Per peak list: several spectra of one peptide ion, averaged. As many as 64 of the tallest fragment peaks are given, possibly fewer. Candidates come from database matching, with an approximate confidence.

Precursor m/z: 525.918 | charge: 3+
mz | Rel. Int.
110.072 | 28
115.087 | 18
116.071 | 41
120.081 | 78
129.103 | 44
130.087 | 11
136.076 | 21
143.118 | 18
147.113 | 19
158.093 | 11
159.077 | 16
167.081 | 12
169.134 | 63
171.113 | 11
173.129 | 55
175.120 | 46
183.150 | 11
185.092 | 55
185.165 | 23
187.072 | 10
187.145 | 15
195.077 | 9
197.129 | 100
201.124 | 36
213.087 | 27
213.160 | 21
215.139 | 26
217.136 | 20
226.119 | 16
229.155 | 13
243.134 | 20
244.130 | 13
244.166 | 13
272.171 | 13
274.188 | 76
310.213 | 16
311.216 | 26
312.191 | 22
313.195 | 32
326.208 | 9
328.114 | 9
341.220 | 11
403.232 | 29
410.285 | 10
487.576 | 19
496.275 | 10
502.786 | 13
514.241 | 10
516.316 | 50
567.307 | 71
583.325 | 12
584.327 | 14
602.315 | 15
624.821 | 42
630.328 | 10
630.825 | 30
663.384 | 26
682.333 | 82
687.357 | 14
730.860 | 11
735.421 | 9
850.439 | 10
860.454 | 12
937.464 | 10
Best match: DPDDERNAFLEVR (near certain, 99%)
Monoisotopic mass: 1574.7325 Da
Share of listed intensity explained: 40%
Protein: Peptide chain release factor RF1 (prfA, P0A7I0)
Taxon: Escherichia coli
Order not shown by the fragments: R6-A8
Annotation: [(120.081, "Imm-F"), (158.093, "y1-NH3"), (175.120, "y1"), (185.092, "a2"), (195.077, "b2-H2O"), (213.087, "b2"), (274.188, "y2"), (328.114, "b3"), (403.232, "y3"), (487.576, "y12^3"), (502.786, "y8^2"), (516.316, "y4"), (567.307, "y9^2"), (624.821, "y10^2"), (663.384, "y5"), (682.333, "y11^2"), (730.860, "y12^2")]

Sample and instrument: Species of origin: Escherichia coli. The fragmentation method was HCD.